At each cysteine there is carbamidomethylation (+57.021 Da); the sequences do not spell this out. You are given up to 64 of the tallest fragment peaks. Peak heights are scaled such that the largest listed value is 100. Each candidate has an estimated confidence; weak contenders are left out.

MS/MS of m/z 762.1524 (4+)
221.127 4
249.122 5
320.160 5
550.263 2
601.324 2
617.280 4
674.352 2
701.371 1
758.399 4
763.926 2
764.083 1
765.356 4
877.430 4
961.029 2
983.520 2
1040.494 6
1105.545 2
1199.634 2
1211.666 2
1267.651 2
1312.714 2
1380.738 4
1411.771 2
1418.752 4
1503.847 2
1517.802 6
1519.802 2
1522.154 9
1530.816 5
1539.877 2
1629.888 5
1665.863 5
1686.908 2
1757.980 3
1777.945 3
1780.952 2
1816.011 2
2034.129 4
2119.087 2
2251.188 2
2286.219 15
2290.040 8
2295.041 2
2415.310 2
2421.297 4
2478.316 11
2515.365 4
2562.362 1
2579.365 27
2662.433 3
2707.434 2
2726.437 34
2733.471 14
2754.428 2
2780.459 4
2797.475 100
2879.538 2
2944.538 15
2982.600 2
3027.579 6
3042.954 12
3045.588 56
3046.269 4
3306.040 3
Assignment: TFAFTGPNRYLLFHLVKYIFGM[Oxidation]THR
Confidence in the match: near certain
Elemental formula: C146H213N37O33S; Error: -1.4 ppm; Protein match: NADH dehydrogenase [ubiquinone] 1 alpha subcomplex subunit 9, mitochondrial (Ndufa9, Q9DC69); Protein positions: 262-286; Neutral mass: 3044.580 Da; Order taken from the database: P7-L11, L12-F13, V16-K17, I19-F20, G21-R25
Annotation: {"2797.475": "y23", "3045.588": "precursor", "2726.437": "y22", "2579.365": "y21", "2944.538": "y24", "2733.471": "y23-CH4SO", "2478.316": "y20", "1040.494": "y8", "1517.802": "y12", "1665.863": "b14", "320.160": "b3", "249.122": "b2", "2421.297": "y19", "2515.365": "y21-CH4SO", "221.127": "a2", "2780.459": "y23-NH3", "877.430": "y7", "1380.738": "y11", "617.280": "y5", "1777.945": "y14", "2662.433": "y22-CH4SO", "1267.651": "y10", "550.263": "b5-H2O", "2562.362": "y21-NH3"}

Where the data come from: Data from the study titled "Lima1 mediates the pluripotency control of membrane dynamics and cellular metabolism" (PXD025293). The sample derives from Mus musculus. Experimental condition: treatment: proximity-dependent biotinylation of Lima1 interactors; extract: anti-biotin antibody enrichment of biotinylated peptides. Proteolysis was carried out with trypsin. The measurements were made on timsTOF Pro. Peaks come from MaxQuant's processed lists, in which most multiply charged fragments are given as 1+.